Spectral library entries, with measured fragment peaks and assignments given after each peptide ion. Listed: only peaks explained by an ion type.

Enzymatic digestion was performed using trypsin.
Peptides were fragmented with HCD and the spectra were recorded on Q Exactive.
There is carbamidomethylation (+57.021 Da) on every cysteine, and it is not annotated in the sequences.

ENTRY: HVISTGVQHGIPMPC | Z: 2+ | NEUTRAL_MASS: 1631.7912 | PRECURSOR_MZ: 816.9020
# mz,Relative intensity,assignment
276.102,100,y2
237.135,32,b2
209.140,30,a2
1129.614,23,b11
504.195,15,y4
110.072,15,imm H
1396.678,12,y13
1357.708,11,b13
565.311,11,b11²⁺
508.769,10,b10²⁺
1016.530,9,b10
1101.620,8,a11
332.209,8,b3-H2O
179.049,8,y1
350.219,6,b3
1283.588,5,y12
822.445,4,b8
959.502,4,b9
679.355,4,b13²⁺
407.139,3,y3
1329.720,3,a13
694.391,3,b7
613.838,3,b12²⁺
811.359,2,y7
229.100,2,int PM
1095.516,2,y10
480.256,2,b9²⁺
//
Posterior probability: 0.99

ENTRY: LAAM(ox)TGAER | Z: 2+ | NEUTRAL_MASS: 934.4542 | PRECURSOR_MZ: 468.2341
# mz,Relative intensity,assignment
175.119,100,y1
663.278,74,y6-NH3
533.269,57,y5
185.129,52,b2
157.134,52,a2
751.342,47,y7
687.342,39,y7-CH4SO
680.306,30,y6
102.055,29,imm E
432.220,26,y4
822.381,23,y8
758.376,17,y8-CH4SO
459.226,17,p-H2O²⁺
304.161,16,y2
//
Posterior probability: 0.99